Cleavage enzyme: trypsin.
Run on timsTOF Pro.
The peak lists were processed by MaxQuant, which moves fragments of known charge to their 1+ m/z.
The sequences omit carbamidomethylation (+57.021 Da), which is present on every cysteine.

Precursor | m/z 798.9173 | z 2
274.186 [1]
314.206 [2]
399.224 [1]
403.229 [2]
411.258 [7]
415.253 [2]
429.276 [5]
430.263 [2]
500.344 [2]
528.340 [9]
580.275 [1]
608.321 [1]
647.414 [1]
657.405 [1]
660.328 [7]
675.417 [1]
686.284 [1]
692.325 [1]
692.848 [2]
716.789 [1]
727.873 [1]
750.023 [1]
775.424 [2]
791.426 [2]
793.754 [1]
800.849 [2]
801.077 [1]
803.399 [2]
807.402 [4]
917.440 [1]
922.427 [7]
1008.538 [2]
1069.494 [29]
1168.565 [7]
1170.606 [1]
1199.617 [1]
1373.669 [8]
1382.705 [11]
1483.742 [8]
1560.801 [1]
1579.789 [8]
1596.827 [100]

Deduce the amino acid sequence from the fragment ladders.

The neutral mass is 1595.820 Da for the 2+ precursor at m/z 798.9173.

y-ion ladder, read starting at the C-terminus, from H2O plus a proton (19.018):
y2 274.186: +255.168 = a gap consistent with R + V
y3 403.229: +129.043 = E
y(n) 660.328: +257.099 = a gap consistent with A + W, or C(+57.02) + P, or E + Q
y(n) 807.402: +147.074 = F
y(n) 922.427: +115.025 = D
y(n) 1069.494: +147.067 = F
y(n) 1168.565: +99.071 = V
y(n) 1382.705: +214.140 = a gap consistent with L/I + T
y(n) 1483.742: +101.037 = T
Delta mass, final y ion to intact peptide (MH+): 113.09 = L/I

Starting from a proton (1.007), the b series reads from the N-terminus:
b(n) 429.276: +428.269 = a gap (residues unknown)
b(n) 528.340: +99.064 = V
b(n) 675.417: +147.077 = F
b(n) 1008.538: +333.121 = a gap consistent with M(+15.99) + W

Joining the ladders at b 1008.538 and y 660.328: 71.03 = A
Joining the ladders at b 1008.538 and y 403.229: 186.07 = a gap consistent with W, or A + D, or E + G

That gives LT[214.140]VFDFA[186.07]E[255.168]; these steps do not settle the rest. Each L may be isoleucine.

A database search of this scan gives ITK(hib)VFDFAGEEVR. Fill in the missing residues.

214.140 = K(hib) (calculated 214.132)
186.07 = GE (calculated 186.064)
255.168 = VR (calculated 255.170)
Whole peptide: calculated 1595.820 Da, measured 1595.820.

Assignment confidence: 90%
Assigned peaks: {"1596.827": "precursor", "1069.494": "y9", "1382.705": "y11", "528.340": "b4", "1483.742": "y12", "922.427": "y8", "411.258": "b3-H2O", "1168.565": "y10", "660.328": "y6", "429.276": "b3", "807.402": "y7", "314.206": "internal K(hib)V", "500.344": "a4", "403.229": "y3", "415.253": "internal TK(hib)V", "1008.538": "b8", "675.417": "b5", "647.414": "a5", "657.405": "b5-H2O", "274.186": "y2"}